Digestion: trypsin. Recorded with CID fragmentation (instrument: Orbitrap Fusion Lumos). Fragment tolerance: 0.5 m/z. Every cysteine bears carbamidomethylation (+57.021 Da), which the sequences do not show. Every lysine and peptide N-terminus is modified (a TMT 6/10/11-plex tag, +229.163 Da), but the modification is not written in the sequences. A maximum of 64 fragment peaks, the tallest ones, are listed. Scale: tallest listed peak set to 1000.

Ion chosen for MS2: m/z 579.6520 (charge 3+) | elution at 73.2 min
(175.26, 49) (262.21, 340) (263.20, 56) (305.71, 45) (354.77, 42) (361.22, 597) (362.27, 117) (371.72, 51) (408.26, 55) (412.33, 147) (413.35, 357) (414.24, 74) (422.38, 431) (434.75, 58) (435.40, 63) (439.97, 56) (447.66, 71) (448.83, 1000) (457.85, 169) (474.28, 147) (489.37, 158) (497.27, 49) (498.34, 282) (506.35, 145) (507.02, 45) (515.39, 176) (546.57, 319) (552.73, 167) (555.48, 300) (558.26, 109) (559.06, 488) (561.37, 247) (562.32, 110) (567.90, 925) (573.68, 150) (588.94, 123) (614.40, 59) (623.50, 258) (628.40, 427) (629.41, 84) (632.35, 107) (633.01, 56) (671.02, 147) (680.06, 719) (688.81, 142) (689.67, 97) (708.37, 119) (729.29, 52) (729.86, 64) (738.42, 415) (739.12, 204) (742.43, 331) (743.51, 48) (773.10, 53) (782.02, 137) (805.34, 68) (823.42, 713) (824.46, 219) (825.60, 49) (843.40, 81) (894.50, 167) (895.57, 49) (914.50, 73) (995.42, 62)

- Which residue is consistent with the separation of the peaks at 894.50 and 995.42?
  The residue matching the gap of 100.92 is threonine (T), residue mass 101.05.

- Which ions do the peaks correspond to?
  175.26: y1, 262.21: y2, 361.22: y3, 474.28: y4, 561.37: y5, 708.37: y6, 354.77: y6^2, 823.42: y7, 412.33: y7^2, 894.50: y8, 447.66: y8^2, 995.42: y9, 498.34: y9^2, 555.48: y10^2, 515.39: b3, 628.40: b4, 742.43: b5, 843.40: b6, 914.50: b7, 457.85: b7^2, 588.94: b9^2, 632.35: b10^2, 688.81: b11^2, 738.42: b12^2, 782.02: b13^2, 489.37: y9-18^2, 497.27: b3-18, 448.83: b7-18^2, 506.35: b8-18^2, 623.50: b10-18^2, 680.06: b11-18^2, 773.10: b13-18^2, 573.68: precursor-18^3, 362.27: y3 M+1, 562.32: y5 M+1, 629.41: b4 M+1, 743.51: b5 M+1, 824.46: y7 M+1, 895.57: y8 M+1

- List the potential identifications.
  ALTINTADM[Oxidation]SIVSR
Posterior probability: 99%

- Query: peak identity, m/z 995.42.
  That's y9 at m/z 995.42, in other words the last 9 residues (TADMSIVSR), charge 1+.